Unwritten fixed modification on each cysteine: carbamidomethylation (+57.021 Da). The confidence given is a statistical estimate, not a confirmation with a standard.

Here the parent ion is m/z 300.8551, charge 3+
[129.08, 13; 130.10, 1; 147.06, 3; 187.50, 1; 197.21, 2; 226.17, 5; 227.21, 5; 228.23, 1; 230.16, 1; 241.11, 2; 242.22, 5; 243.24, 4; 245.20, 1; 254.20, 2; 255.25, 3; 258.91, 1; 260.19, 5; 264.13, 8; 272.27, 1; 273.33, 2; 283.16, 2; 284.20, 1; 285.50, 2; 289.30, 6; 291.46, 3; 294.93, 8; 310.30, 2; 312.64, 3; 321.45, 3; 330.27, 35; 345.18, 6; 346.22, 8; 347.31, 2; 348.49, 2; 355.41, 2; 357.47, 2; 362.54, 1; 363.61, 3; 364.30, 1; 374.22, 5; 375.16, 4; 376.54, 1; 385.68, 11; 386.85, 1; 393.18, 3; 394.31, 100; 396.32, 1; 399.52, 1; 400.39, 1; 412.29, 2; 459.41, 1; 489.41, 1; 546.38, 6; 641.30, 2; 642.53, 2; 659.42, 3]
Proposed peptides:
  LKLGDNIK, 99%
Modified residues: none
Formula: C40H73N11O12
Monoisotopic mass: 899.5440 Da
Precursor mass error: -0.6 ppm
From protein: Uncharacterized protein (NWMN_0685, A0A0H3K7J3)
Position in protein: 209-216
Protein's organism: Staphylococcus aureus
Annotated peaks: y1 147.06, y2 260.19, y3 374.22, y5 546.38, y6 659.42, y6^2 330.27, y7^2 394.31, b5^2 264.13, y1-H2O 129.08, y7-NH3^2 or y7-H2O^2 385.68, parent-H2O^3 294.93

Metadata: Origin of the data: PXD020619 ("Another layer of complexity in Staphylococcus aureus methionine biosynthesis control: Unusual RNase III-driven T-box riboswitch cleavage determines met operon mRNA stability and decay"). The origin of the sample is Staphylococcus aureus subsp. aureus str. Newman. Conditions of this sample: strain: Newman; material: cells; medium: chemically defined medium without methionine; treatment: methionine addition after methionine deprivation; dose: 10 mM methionine; time: 240 min after methionine addition; method: Orbitrap Elite, label-free. Enzyme: trypsin. Peptides were fragmented with CID. The fragment scans are low resolution (about ±0.5 m/z).